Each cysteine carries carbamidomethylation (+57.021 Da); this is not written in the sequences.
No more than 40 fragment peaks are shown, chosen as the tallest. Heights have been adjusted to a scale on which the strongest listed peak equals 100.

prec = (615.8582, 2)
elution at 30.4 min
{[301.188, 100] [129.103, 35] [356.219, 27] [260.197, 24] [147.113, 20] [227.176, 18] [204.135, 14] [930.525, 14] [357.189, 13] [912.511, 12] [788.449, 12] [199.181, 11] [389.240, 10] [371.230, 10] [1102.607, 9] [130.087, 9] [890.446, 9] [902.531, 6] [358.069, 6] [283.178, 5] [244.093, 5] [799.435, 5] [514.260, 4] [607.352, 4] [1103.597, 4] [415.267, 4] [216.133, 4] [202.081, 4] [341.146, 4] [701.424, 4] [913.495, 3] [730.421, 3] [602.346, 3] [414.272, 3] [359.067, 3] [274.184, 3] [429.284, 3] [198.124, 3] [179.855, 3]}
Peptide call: KSNLSVTSLPGK
Assignment confidence: near certain, 99%
Not ruled out: none
Mods: none | Chemical formula: C53H95N15O18 | Monoisotopic mass: 1229.6980 Da | Protein: DNA gyrase subunit B (gyrB, Q57FP6) | Position in protein: 403-414 | Organism: Brucella abortus | Measured neutral mass: 1229.702 Da | Stretches of unproven order: N3-L4
Assigned peaks:
{[301.188, 100](y3) [129.103, 35](y1-H2O) [356.219, 27](?) [260.197, 24](?) [147.113, 20](y1) [227.176, 18](?) [204.135, 14](y2) [930.525, 14](b9) [357.189, 13](b7-NH3²⁺) [912.511, 12](b9-H2O) [788.449, 12](y8) [199.181, 11](?) [389.240, 10](?) [371.230, 10](?) [1102.607, 9](y11) [130.087, 9](y1-NH3) [890.446, 9](?) [902.531, 6](a9) [358.069, 6](?) [283.178, 5](y3-H2O) [244.093, 5](?) [799.435, 5](b8-H2O) [514.260, 4](?) [607.352, 4](precursor-NH3²⁺) [1103.597, 4](?) [415.267, 4](?) [216.133, 4](b2) [202.081, 4](int SN) [341.146, 4](?) [701.424, 4](y7) [913.495, 3](b9-NH3) [730.421, 3](b7) [602.346, 3](y6) [414.272, 3](y4) [359.067, 3](?) [274.184, 3](?) [429.284, 3](?) [198.124, 3](b2-H2O) [179.855, 3](?)}

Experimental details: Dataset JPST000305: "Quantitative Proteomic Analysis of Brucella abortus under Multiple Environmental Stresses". Sample from Brucella abortus. Cleavage enzyme: trypsin. Data acquired on Q Exactive.